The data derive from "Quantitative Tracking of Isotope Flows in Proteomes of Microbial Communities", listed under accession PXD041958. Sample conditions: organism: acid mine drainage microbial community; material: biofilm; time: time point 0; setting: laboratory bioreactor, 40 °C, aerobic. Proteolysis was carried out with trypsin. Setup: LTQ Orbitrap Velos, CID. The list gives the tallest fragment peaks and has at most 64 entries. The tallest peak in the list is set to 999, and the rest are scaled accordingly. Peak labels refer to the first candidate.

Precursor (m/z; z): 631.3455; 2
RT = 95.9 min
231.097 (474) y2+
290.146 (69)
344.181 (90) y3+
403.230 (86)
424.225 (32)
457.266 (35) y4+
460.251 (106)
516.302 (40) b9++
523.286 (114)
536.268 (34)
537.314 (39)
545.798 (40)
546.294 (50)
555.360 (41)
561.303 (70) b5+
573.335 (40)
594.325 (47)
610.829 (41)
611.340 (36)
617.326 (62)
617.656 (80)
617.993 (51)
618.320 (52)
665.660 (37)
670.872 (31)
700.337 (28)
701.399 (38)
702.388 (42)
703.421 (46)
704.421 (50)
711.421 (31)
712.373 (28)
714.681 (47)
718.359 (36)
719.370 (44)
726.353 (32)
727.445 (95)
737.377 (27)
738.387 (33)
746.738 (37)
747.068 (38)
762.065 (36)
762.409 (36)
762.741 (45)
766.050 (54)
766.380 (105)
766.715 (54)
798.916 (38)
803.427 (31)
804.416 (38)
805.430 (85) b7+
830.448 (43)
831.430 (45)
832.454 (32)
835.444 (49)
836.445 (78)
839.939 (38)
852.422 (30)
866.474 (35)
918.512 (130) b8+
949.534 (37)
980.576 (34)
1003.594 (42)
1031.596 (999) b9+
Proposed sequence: KADFVMILLPD (toss-up, 55%)